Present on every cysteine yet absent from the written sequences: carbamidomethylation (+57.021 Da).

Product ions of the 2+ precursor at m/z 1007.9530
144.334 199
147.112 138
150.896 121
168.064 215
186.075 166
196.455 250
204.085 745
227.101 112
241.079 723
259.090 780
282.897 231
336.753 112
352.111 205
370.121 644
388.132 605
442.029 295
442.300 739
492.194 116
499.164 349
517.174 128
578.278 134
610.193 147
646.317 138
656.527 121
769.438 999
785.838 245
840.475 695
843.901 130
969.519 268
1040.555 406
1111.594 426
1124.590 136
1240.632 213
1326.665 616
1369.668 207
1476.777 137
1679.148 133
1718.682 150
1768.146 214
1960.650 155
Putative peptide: EEEEEEEAAEAPETPVVK [high]
Modified residues: none; Monoisotopic mass: 2013.8902 Da; Bonds covered: 12 of 17; Source protein: Nucleolar protein 58 (NOP58, A0A671Z2C6); Residues: 451-468; Protein's organism: Sparus aurata; Order not fixed by the main ion series: P12-T14, P15-V17
Peak assignments:
ion	m/z
y1	147.112
int PE	227.101
b2-H2O	241.079
b2	259.090
b3-H2O	370.121
b3	388.132
y4	442.300
b4-H2O	499.164
b4	517.174
y7	769.438
y8	840.475
y9	969.519
y10	1040.555
y11	1111.594
y12	1240.632
y13	1369.668

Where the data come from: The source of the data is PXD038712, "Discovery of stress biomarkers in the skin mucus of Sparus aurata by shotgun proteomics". Material from Sparus aurata was analysed. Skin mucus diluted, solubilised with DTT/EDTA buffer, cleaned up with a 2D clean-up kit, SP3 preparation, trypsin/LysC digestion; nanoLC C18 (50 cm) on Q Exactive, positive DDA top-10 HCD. Experimental condition: material: skin mucus; treatment: hypoxia. Digestion: trypsin. Instrument = Q Exactive.